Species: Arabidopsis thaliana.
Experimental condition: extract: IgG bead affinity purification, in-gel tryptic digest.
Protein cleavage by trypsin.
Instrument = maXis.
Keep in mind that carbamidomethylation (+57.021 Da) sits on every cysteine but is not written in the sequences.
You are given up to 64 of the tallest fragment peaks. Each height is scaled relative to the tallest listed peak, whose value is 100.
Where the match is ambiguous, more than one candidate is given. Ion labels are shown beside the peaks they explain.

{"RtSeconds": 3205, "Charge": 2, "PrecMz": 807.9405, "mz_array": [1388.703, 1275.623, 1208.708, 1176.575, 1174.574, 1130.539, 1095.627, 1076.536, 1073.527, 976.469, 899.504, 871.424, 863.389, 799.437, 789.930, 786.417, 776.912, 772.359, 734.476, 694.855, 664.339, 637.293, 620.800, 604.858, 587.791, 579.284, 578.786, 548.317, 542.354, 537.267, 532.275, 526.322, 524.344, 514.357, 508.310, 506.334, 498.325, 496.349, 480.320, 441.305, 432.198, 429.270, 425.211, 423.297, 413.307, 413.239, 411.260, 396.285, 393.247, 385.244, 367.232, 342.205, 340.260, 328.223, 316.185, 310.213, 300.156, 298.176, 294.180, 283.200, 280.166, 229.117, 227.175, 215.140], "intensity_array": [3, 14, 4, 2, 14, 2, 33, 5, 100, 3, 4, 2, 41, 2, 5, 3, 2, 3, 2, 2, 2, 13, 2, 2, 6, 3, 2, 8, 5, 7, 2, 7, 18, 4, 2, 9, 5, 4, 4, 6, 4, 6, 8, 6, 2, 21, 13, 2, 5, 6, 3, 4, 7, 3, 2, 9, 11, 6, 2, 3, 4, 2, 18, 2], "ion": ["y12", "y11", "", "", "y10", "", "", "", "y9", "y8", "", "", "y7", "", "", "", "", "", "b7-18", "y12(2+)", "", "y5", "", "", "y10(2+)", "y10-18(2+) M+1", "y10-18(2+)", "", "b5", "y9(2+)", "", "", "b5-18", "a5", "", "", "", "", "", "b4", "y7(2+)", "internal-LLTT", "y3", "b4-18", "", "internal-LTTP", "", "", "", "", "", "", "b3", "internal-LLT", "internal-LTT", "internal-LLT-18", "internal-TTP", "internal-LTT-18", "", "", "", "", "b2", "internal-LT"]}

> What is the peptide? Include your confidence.
LLLTTPLPEPDSYR
Confidence: high

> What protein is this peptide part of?
UDP-glucose:glycoprotein glucosyltransferase (UGGT, Q0WL80), residues 438 to 451; the same sequence is also encoded elsewhere (other genes: 5).